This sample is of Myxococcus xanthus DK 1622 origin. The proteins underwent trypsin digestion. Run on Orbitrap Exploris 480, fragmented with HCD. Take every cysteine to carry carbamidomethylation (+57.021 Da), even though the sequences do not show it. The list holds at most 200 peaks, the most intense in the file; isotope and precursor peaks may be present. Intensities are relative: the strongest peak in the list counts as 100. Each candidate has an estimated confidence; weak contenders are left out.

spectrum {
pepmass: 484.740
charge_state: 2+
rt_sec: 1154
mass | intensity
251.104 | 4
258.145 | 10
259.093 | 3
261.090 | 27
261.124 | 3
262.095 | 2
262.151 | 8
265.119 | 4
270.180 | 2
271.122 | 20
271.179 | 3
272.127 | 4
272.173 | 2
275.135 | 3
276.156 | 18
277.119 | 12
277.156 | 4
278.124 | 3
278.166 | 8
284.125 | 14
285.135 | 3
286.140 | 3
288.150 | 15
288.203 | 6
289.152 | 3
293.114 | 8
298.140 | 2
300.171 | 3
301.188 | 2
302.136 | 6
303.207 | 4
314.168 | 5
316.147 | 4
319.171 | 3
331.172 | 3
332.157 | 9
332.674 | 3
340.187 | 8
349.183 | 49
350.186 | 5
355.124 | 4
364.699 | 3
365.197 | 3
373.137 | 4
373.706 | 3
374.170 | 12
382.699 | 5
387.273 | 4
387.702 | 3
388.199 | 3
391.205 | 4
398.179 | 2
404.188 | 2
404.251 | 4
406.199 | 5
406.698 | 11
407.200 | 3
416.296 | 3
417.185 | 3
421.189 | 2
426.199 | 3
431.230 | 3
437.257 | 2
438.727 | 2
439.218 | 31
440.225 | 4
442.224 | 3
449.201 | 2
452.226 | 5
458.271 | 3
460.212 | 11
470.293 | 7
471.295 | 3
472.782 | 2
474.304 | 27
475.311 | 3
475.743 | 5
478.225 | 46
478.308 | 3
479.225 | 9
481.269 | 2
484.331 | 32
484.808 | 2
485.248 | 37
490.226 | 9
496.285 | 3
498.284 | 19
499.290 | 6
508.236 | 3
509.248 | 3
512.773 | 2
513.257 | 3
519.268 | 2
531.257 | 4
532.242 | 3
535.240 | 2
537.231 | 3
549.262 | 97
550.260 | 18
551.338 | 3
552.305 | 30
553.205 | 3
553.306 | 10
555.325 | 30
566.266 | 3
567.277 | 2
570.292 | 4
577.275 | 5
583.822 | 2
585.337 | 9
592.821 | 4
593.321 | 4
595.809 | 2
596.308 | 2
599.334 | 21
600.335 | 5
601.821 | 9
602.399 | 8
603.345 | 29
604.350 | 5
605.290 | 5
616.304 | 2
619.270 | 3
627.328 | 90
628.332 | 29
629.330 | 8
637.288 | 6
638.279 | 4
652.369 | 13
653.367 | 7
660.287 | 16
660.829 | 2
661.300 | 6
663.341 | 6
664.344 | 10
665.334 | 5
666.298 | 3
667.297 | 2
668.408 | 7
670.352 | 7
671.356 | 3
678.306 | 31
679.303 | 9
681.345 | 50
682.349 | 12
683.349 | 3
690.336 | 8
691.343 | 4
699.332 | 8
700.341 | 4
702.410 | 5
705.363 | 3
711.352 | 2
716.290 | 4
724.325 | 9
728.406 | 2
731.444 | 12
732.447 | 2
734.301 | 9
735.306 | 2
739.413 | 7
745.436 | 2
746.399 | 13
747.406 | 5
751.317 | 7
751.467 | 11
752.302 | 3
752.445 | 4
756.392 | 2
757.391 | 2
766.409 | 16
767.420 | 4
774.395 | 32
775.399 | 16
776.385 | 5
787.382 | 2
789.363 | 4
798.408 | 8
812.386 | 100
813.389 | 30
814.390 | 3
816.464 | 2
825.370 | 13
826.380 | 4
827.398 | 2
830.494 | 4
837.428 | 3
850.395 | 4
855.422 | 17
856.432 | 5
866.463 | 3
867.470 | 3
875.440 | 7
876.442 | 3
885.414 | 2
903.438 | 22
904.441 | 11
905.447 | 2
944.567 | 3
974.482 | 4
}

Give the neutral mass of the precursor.
Take the m/z, subtract 1.00728, multiply what remains by 2, and you get 967.465 Da.

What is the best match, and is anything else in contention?
GVMEIYEK
P(correct): 99%
Runners-up: none found

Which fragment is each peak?
y2-H2O: 258.145
y2: 276.156
y2 isotope: 277.156
y6-NH3 2+: 398.179
y6 2+: 406.698
y6 2+ isotope: 407.200
b4: 417.185
y3: 439.218
y3 isotope: 440.225
y4: 552.305
y4 isotope: 553.306
y5-H2O: 663.341
y5: 681.345
y5 isotope: 682.349
y5 2nd isotope: 683.349
y6: 812.386
y6 isotope: 813.389
y6 2nd isotope: 814.390
Probable second peptide in the scan: GVLDGGGLPGK (2+, m/z 485.27): b3 270.180, y3 301.188, y5 471.295, y7 585.337, b9 766.409